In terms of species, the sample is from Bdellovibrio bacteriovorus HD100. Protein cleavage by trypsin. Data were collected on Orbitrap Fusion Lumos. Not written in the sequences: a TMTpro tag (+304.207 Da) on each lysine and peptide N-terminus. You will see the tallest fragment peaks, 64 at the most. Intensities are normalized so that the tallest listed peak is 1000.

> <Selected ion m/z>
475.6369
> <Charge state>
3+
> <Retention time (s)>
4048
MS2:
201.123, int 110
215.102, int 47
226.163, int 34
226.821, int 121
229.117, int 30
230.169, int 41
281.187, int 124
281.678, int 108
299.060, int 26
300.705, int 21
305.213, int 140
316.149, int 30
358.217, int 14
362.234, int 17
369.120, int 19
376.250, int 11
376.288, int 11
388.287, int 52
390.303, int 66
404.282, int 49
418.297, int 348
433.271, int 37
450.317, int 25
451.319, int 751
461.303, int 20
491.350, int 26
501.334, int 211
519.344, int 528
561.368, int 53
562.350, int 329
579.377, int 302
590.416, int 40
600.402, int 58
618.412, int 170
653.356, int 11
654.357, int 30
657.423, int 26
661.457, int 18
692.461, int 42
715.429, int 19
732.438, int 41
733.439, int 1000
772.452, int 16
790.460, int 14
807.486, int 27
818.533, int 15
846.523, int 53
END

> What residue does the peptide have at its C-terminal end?
Residue: lysine (K).

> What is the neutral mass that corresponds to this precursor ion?
Computed: 1423.889 Da. Method: (m/z − 1.00728) × 3.

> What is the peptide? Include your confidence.
LTVDLQK, 0.95

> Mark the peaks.
201.123	internal TV
215.102	internal VD
226.163	y1²⁺
229.117	internal DL
281.678	y2-NH3²⁺
305.213	cleaved tag
316.149	internal TVD
390.303	a1
418.297	b1
451.319	y1
491.350	a2
501.334	b2-H2O
519.344	b2
561.368	y2-H2O
562.350	y2-NH3
579.377	y2
590.416	a3
600.402	b3-H2O
618.412	b3
692.461	y3
715.429	b4-H2O
733.439	b4
790.460	y4-NH3
807.486	y4
818.533	a5
846.523	b5

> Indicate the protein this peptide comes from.
Uncharacterized protein (Bd2302, Q6MKT1), residues 122 to 128.

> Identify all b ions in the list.
b1, b2, b3, b4 and b5.

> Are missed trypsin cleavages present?
There are none.